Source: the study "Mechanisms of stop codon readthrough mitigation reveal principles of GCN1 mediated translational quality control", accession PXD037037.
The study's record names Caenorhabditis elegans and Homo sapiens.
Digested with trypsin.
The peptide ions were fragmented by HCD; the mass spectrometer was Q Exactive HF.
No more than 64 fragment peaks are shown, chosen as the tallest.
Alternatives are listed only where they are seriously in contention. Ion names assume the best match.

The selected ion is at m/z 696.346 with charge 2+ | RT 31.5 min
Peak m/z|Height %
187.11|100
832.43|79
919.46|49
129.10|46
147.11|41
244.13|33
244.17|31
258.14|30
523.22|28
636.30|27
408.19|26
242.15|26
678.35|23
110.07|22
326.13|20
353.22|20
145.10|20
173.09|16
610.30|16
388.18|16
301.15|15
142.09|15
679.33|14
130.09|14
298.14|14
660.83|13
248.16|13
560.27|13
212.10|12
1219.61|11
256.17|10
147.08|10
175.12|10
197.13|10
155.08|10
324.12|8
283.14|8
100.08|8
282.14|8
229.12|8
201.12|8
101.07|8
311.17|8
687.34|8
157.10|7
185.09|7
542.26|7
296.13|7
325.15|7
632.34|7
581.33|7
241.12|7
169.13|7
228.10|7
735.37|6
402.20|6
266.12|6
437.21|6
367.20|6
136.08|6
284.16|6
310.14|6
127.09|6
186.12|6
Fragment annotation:
147.11: y1
248.16: y2
408.19: y3
523.22: y4
636.30: y5
735.37: y6
832.43: y7
919.46: y8
1219.61: y11
610.30: y11^2+
660.83: y12^2+
173.09: b2
560.27: b6
129.10: y1-H2O
130.09: y1-NH3
155.08: b2-H2O
212.10: b3-H2O
542.26: b6-H2O
145.10: a2
687.34: prec-H2O^2+
284.16: int(SPV)
301.15: int(GGK[Carboxymethyl])
388.18: int(GGK[Carboxymethyl]S)
402.20: int(TGGK[Carboxymethyl])
Rank 1: ATGGK[Carboxymethyl]SPVIDC[Carbamidomethyl]TK
Confidence: likely, 75%